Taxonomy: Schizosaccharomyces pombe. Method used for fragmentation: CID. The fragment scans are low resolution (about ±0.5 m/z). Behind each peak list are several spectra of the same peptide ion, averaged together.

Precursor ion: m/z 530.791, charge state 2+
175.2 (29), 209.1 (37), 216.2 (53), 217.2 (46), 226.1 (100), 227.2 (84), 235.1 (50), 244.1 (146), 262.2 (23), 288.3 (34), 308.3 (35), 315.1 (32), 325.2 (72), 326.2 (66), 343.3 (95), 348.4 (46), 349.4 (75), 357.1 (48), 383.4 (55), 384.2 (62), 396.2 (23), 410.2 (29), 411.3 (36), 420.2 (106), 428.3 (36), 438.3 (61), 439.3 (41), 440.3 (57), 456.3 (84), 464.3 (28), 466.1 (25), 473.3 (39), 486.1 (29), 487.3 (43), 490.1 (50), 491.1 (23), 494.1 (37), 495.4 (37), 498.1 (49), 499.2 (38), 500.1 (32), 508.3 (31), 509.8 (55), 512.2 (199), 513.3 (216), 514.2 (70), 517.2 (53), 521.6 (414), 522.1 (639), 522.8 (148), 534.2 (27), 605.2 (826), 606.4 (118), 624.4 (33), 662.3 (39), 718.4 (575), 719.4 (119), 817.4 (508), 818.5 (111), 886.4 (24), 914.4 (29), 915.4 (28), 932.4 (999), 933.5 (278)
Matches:
#1 KDVIANASSR, probability 99%
Modified residues: none
Calculated mass: 1059.5673 Da
Cleavages seen: 8 of 9
Protein match: Large ribosomal subunit protein eL28 (rpl44, O14069)
Position in protein: 84-93
Protein's organism: Schizosaccharomyces pombe
Stretches of unproven order: A7-S8
Annotation:
175.2: y1
262.2: y2
420.2: y4
534.2: y5
605.2: y6
718.4: y7
817.4: y8
932.4: y9
244.1: b2
343.3: b3
456.3: b4
886.4: b9
517.2: y5-NH3
914.4: y9-H2O
226.1: b2-H2O
325.2: b3-H2O
438.3: b4-H2O
624.4: b6-NH3
216.2: a2
315.1: a3
428.3: a4
522.1: p-H2O(2+)
719.4: y7 isotope
818.5: y8 isotope
933.5: y9 isotope